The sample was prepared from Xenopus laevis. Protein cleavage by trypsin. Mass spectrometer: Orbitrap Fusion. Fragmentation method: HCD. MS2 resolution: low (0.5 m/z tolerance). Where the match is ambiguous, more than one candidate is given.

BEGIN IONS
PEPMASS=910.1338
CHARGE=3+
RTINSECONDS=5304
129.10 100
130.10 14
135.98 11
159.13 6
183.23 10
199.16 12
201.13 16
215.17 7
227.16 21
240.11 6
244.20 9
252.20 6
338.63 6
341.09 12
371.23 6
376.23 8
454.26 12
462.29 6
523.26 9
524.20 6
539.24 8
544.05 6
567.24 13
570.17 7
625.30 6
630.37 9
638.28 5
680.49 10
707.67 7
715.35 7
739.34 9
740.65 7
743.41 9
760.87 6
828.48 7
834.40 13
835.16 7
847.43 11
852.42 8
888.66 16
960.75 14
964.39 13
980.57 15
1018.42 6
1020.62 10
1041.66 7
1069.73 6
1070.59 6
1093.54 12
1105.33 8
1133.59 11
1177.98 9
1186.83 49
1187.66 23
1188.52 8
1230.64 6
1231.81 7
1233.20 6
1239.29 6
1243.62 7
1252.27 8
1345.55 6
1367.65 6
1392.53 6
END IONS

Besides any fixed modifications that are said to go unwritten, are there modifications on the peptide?
No, none.

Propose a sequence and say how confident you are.
DLKPENILLSEDMHIQITDFGTAK 0.99

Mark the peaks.
129.10	y1-H2O
201.13	a2 or y2-NH3
376.23	y4
454.26	b4
462.29	b8^2
523.26	y5
638.28	y6
739.34	y7
834.40	y8-H2O or y22^3
852.42	y8
980.57	y9
1093.54	y10
1186.83	y21^2
1230.64	y11
1367.65	b12